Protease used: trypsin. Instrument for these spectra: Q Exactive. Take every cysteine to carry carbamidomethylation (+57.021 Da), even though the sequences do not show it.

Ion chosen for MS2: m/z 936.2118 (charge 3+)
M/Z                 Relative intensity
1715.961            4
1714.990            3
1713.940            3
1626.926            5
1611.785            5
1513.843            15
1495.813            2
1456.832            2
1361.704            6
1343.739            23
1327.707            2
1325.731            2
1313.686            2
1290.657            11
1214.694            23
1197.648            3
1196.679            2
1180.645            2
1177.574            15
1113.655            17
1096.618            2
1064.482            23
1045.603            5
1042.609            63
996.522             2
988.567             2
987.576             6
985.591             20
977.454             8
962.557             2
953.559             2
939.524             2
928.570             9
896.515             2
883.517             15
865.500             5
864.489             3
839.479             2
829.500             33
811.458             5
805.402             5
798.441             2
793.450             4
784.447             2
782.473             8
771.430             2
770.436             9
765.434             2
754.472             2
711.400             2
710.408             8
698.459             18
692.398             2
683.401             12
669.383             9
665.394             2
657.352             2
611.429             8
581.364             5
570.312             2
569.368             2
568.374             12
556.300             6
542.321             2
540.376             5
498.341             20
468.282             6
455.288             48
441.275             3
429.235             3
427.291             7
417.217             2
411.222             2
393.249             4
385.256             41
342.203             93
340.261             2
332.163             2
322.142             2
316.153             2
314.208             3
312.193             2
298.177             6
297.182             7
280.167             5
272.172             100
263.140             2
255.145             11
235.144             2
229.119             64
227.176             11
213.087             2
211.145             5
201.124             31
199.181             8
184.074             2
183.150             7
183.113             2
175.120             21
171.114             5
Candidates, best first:
#1 DLLLLDVAPLSLGIETAGGVMTPLIKR at M+1 - very low
Assignments: [(175.120, "y1"), (229.119, "b2"), (342.203, "b3"), (455.288, "b4"), (568.374, "b5"), (683.401, "b6"), (782.473, "b7"), (665.394, "b6-H2O"), (201.124, "a2"), (314.208, "a3"), (427.291, "a4"), (540.376, "a5"), (754.472, "a7"), (280.167, "internal PLS-H2O"), (298.177, "internal PLS"), (312.193, "internal TPL"), (332.163, "internal VMT"), (340.261, "internal LLL"), (441.275, "internal LLDV"), (468.282, "internal PLSLG"), (581.364, "internal PLSLGI")]